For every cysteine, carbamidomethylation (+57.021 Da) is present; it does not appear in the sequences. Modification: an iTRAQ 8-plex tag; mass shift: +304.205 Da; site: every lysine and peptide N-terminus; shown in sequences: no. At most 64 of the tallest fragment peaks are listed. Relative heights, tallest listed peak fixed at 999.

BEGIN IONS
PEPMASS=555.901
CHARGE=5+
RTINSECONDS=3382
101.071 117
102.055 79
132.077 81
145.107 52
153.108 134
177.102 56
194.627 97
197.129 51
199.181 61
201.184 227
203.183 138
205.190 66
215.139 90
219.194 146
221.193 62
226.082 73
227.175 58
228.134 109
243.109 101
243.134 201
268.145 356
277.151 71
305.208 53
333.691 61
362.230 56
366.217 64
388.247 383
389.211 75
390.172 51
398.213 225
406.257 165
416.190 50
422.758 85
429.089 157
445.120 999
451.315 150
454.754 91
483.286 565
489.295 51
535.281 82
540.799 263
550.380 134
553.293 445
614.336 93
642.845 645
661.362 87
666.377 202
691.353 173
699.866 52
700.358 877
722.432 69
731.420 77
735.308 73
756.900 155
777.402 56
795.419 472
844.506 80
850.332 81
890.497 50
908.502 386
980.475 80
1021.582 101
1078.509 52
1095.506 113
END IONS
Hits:
1. TM(+15.99)LELLNQLDGFDSRGDVK, probability 0.99
PTMs: oxidation on M2
Elemental formula: C106[13C]14H199N31[15N]2O39S
Calculated monoisotopic mass: 2774.4734 Da
Explained intensity: 59%
Bond coverage: 15 of 18
From protein: 26S proteasome regulatory subunit 4 (Psmc1, P62193)
Measured neutral mass: 2774.469 Da
Order not shown by the fragments: N7-Q8, S14-R15, G16-D17
Annotated peaks:
* 451.32 = y1
* 550.38 = y2
* 722.43 = y4
* 483.29 = y6++
* 540.80 = y7++
* 614.34 = y8++
* 642.85 = y9++
* 700.36 = y10++
* 756.90 = y11++
* 406.26 = b1
* 553.29 = b2
* 666.38 = b3
* 795.42 = b4
* 908.50 = b5
* 1021.58 = b6
* 691.35 = y10-H2O++
* 489.30 = b2-CH4SO
* 535.28 = b2-H2O
* 731.42 = b4-CH4SO
* 777.40 = b4-H2O
* 844.51 = b5-CH4SO
* 890.50 = b5-H2O
* 199.18 = int LL-CO
* 215.14 = int LE-CO
* 227.18 = int LL
* 228.13 = int LN
* 243.11 = int NQ
* 243.13 = int LE
* 390.17 = int M(+15.99)LE
* 416.19 = int DSRG
* 101.07 = Imm-Q
* 102.06 = Imm-E
* 305.21 = whole tag

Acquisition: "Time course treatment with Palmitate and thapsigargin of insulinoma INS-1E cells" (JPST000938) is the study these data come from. The sample analysed here came from Rattus rattus. Digestion protease: trypsin. Mass spectrometer: LTQ Orbitrap Velos. Fragmentation method: HCD.